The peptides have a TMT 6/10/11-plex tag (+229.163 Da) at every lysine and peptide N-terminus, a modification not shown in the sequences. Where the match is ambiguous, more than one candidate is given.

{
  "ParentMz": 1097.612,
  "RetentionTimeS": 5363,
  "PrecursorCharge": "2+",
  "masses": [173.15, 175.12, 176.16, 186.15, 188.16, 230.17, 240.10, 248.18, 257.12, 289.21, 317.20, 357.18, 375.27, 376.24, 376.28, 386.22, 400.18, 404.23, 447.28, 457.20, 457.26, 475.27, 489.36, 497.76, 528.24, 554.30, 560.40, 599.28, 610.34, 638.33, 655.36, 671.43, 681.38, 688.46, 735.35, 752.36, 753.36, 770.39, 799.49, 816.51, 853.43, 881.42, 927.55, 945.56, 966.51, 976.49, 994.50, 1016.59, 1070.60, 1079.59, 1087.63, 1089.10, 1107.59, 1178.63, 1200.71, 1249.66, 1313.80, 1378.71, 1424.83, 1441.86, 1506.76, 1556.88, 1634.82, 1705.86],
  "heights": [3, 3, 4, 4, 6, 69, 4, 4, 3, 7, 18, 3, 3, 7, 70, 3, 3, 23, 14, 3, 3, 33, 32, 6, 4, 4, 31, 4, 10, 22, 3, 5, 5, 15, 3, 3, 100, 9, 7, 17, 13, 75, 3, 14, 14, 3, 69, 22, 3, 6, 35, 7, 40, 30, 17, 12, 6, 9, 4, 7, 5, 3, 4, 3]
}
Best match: SSAYDQLIAAEQQAIK (99%)
Chemical formula: C91[13C]8H162N22[15N]2O31; Calculated monoisotopic mass: 2193.2047 Da; Intensity explained: 93%; Bonds covered: 15 of 15; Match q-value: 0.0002; Species: Drosophila melanogaster
Assigned peaks: 230.17 -> intact tag; 257.12 -> int QQ; 289.21 -> a1; 317.20 -> b1; 357.18 -> int DQL; 376.24 -> a2; 376.28 -> y1; 386.22 -> b2-H2O; 400.18 -> int AAEQ; 404.23 -> b2; 447.28 -> a3; 457.20 -> int AEQQ; 457.26 -> b3-H2O; 475.27 -> b3; 489.36 -> y2; 560.40 -> y3; 610.34 -> a4; 638.33 -> b4; 671.43 -> y4-NH3; 688.46 -> y4; 735.35 -> b5-H2O; 753.36 -> b5; 799.49 -> y5-NH3; 816.51 -> y5; 853.43 -> a6; 881.42 -> b6; 927.55 -> y6-H2O; 945.56 -> y6; 966.51 -> a7; 976.49 -> b7-H2O; 994.50 -> b7; 1016.59 -> y7; 1070.60 -> y8-NH3; 1079.59 -> a8; 1087.63 -> y8; 1089.10 -> precursor-NH3++; 1107.59 -> b8; 1178.63 -> b9; 1200.71 -> y9; 1249.66 -> b10; 1313.80 -> y10; 1378.71 -> b11; 1424.83 -> y11-NH3; 1441.86 -> y11; 1506.76 -> b12; 1556.88 -> y12; 1634.82 -> b13; 1705.86 -> b14

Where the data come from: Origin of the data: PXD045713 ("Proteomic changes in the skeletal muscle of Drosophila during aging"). Organism of origin: Drosophila melanogaster. Cleaved with trypsin. Instrument and fragmentation method: Orbitrap Fusion, HCD.